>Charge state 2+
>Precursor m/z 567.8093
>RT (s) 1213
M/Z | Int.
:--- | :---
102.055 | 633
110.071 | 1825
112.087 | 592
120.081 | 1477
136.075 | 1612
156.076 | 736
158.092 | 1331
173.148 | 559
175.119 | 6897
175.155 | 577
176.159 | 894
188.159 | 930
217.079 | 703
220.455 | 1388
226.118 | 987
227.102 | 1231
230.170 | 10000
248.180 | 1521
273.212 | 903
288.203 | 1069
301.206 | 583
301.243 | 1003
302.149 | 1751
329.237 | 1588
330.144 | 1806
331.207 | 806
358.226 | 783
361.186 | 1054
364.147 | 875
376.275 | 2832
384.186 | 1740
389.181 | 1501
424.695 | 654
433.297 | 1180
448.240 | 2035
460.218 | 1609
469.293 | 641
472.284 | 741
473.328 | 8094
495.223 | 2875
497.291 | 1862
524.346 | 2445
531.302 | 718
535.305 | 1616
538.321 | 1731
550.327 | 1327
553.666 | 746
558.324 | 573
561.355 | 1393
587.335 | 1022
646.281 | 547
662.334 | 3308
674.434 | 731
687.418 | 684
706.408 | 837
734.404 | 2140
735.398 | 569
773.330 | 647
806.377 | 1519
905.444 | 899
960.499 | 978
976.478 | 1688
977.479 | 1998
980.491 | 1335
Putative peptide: (tmt)-VGGGSFPER
Estimated confidence: 95%
Elemental formula: C47[13C]4H80N13[15N]O15
Error: +0.7 ppm
Share of listed intensity explained: 31%
Bond coverage: 4 of 8
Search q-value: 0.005
Source protein: L-seryl-tRNA(Sec) selenium transferase (selA, A0ABX6NFL0)
Location: 395-403
Residues whose order the peaks leave open: G2-S5, P7-E8
What each peak is:
- imm. E, 102.055
- imm. R-NH3, 112.087
- imm. F, 120.081
- y1-NH3+, 158.092
- y1+, 175.119
- intact tag, 230.170
- a1+, 301.243
- b1+, 329.237
- y3-NH3+, 384.186
- b5+, 587.335
- a6+, 706.408
- b6+, 734.404
- y8+, 806.377
- b8+, 960.499

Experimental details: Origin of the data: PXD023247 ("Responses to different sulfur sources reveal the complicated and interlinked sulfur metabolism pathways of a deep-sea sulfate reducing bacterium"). The sample material stems from Oceanidesulfovibrio marinus. Recorded for this sample: run type: fraction series; strain: CS1; material: cells. Protease: trypsin. Precursors were fragmented using HCD; instrument: Q Exactive Plus.